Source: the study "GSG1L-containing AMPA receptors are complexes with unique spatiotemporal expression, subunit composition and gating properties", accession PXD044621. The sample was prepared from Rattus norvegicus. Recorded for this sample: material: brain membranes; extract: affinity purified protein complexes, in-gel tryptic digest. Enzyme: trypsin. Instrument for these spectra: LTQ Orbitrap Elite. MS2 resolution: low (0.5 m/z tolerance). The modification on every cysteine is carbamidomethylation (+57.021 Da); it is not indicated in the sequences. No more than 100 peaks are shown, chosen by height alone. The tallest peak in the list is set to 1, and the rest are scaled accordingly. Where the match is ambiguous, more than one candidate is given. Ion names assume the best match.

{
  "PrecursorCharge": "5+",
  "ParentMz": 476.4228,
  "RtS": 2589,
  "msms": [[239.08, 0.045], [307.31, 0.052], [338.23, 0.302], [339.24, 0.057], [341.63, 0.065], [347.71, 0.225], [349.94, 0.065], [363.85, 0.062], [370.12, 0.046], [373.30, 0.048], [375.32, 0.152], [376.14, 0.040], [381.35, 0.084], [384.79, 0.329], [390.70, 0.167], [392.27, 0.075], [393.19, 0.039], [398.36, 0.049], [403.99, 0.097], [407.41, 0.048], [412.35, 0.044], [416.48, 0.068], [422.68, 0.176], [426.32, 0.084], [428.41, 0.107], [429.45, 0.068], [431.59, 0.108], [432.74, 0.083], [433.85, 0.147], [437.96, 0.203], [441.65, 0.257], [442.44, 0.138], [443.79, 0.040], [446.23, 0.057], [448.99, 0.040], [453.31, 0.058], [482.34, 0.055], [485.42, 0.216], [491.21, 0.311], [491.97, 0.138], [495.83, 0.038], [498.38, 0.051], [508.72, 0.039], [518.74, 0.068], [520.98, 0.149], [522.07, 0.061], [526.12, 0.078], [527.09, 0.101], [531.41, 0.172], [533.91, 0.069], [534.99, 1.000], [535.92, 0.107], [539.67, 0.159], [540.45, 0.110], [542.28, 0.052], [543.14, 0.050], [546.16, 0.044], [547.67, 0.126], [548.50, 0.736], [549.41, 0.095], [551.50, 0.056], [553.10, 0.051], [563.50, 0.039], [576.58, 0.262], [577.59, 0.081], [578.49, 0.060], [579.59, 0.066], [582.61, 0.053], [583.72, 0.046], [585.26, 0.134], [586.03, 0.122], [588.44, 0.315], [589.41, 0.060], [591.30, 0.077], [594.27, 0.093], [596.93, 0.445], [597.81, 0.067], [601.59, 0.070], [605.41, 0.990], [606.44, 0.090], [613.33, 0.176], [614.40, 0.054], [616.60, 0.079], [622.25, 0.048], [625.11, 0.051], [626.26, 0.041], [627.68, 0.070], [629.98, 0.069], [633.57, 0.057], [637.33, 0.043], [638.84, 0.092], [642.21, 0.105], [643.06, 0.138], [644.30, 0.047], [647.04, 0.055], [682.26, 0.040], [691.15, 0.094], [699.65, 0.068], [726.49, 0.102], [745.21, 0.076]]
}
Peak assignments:
338.23 → y2 +YR
491.21 → y7(2+)
548.50 → y8(2+) +N
605.41 → y9(2+) +N
239.08 → b2 +TH
370.12 → b3 +M
613.33 → b5 +QD
726.49 → b6 +L
485.42 → b8(2+) +KD
534.99 → b9(2+) +V
642.21 → b11(2+) +TN
585.26 → b10(2+) or a5
614.40 → b5+i
Candidate peptides:
1. THMQDLKDVTNNVHYEN[Deamidated]YR (confidence 95%)
PTMs: deamidation on N17; Molecular formula: C101H152N30O35S; Monoisotopic mass: 2377.0757 Da; Precursor mass error: +0.8 ppm; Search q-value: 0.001; Neutral mass: 2377.078 Da; Order taken from the database: T1-H2, Q4-D5, K7-D8, V13-N17, Y18-R19